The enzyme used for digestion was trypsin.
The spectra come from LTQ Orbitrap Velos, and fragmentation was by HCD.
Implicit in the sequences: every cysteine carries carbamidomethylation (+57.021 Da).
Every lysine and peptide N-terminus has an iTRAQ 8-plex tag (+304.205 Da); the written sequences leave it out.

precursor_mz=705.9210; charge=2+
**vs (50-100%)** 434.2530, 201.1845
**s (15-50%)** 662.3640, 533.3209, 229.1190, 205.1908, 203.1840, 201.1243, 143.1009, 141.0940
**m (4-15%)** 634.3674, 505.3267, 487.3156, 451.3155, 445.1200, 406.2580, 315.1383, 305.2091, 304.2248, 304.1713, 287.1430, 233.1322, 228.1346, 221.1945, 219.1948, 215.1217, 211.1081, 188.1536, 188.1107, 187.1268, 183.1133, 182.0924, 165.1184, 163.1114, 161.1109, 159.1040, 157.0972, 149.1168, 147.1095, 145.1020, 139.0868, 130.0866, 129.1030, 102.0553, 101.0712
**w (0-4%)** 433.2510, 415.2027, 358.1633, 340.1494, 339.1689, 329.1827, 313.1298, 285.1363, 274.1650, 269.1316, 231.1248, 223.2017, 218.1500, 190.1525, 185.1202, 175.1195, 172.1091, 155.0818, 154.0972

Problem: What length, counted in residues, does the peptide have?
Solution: Residues: 7.

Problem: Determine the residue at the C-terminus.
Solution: The residue is lysine (K).

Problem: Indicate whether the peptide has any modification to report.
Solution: None.

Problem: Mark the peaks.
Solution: y1 +K = 451.3155, b1 +E = 434.2530, b2 +V = 533.3209, b3 +E = 662.3640, a1 = 406.2580, a2 = 505.3267, a3 = 634.3674, immonium Q = 101.0712, immonium E = 102.0553, cleaved tag = 305.2091

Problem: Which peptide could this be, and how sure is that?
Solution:
* EVEVQAK: probable

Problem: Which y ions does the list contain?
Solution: y1.